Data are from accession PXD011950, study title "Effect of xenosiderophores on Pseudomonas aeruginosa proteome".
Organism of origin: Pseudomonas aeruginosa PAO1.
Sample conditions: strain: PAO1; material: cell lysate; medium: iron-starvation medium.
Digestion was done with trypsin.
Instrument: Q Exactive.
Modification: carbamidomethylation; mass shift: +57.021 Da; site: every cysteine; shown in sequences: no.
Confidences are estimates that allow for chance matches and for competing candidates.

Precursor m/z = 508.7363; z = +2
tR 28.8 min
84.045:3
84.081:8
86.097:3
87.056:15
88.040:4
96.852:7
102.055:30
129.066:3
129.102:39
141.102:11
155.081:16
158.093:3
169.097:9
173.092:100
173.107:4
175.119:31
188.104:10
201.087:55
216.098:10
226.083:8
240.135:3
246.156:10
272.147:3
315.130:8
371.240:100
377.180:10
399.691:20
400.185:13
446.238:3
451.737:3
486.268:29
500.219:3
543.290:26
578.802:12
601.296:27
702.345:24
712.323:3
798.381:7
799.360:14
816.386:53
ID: AENTDDPVR (firm, 99%)
PTMs: none
Molecular formula: C40H65N13O18
Monoisotopic mass: 1015.4571 Da
Explained intensity: 76%
Cleavages seen: 6 of 8
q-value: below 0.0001
Protein's organism: Pseudomonas aeruginosa
Ions assigned: {"84.045": "E-H2O immonium", "87.056": "N immonium", "88.040": "D immonium", "102.055": "E immonium", "158.093": "y1-NH3", "173.092": "a2", "175.119": "y1", "188.104": "int. NT-CO", "201.087": "b2", "216.098": "int. NT", "315.130": "b3", "371.240": "y3", "399.691": "y7-H2O^2", "400.185": "y7-NH3^2", "486.268": "y4", "500.219": "parent-NH3^2", "601.296": "y5", "702.345": "y6", "798.381": "y7-H2O", "799.360": "y7-NH3", "816.386": "y7"}